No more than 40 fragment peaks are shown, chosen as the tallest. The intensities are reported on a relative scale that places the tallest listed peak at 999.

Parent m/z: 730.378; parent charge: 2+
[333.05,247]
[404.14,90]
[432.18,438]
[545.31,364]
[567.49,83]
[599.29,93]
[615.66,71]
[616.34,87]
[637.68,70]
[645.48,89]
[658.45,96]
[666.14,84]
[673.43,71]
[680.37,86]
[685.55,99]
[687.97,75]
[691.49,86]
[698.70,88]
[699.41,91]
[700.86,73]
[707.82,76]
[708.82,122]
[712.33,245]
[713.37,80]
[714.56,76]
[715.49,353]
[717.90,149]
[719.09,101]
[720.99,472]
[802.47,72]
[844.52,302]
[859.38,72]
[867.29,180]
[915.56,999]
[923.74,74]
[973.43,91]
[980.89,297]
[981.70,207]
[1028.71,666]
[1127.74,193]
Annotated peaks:
- 915.56: y9
- 1028.71: y10
- 720.99: parent-H2O²⁺
- 432.18: b3
- 545.31: b4 or y5
- 715.49: y7
- 844.52: y8
- 333.05: b2
- 1127.74: y11
- 658.45: y6
- 599.29: b5-NH3
- 404.14: a3
- 616.34: b5
- 802.47: b7
Proposed sequence: [+57.0215]-C[+57.0215]DVIAEGIVEAVK, 60%; or C[+57.0215]D[+57.0215]VIAEGIVEAVK, 15%
Positional isomers that this scan does not fully resolve.
Neutral mass: 1458.741 Da

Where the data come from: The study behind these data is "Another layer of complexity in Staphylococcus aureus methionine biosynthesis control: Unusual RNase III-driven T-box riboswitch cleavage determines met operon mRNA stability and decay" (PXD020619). Organism(s): Staphylococcus aureus subsp. aureus str. Newman. Conditions of this sample: strain: Newman; material: cells; medium: chemically defined medium without methionine; treatment: methionine addition after methionine deprivation; dose: 10 mM methionine; time: 60 min after methionine addition; method: Orbitrap Elite, label-free. Protein cleavage by trypsin. Fragment ions were generated by CID. Low-resolution MS/MS; allow 0.5 m/z on fragment masses.